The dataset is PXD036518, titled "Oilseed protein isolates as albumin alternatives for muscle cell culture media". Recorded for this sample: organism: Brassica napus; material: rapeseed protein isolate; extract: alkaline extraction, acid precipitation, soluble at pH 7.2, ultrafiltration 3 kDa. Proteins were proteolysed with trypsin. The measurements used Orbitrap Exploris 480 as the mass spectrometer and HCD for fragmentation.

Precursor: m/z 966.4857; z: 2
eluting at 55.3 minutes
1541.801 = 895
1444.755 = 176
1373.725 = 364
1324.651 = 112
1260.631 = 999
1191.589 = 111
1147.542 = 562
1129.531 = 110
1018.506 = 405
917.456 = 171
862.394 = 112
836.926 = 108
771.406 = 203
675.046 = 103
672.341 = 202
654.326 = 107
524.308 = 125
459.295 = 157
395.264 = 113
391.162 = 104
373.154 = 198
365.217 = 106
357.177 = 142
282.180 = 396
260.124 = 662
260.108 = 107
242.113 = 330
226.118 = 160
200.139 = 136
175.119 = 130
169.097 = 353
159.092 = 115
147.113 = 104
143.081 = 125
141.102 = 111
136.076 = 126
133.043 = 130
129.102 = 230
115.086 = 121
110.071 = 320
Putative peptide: TGTMPAILETDDVEAAVAK - 0.99
PTMs: none
Molecular formula: C82H138N20O31S
Monoisotopic mass: 1930.9558 Da
Mass error: +0.6 ppm
Share of listed intensity explained: 81%
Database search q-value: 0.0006
Precursor neutral mass: 1930.957 Da
Order taken from the database: T1-T3, D11-E14, A15-A18
Interpreted peaks: int(AA-28) 115.086 | y1-18 129.102 | int(PA-28) 141.102 | int(AA) 143.081 | y1 147.113 | int(PA) 169.097 | y2-18 200.139 | b3-18 242.113 | b3 260.124 | int(PAI) 282.180 | b4-18 373.154 | b4 391.162 | int(PAIL) 395.264 | y5 459.295 | int(PAILE) 524.308 | b7-18 654.326 | b7 672.341 | y15(2+) 771.406 | y16(2+) 836.926 | y9 917.456 | y10 1018.506 | y11-18 1129.531 | y11 1147.542 | y12 1260.631 | y13 1373.725 | y14 1444.755 | y15 1541.801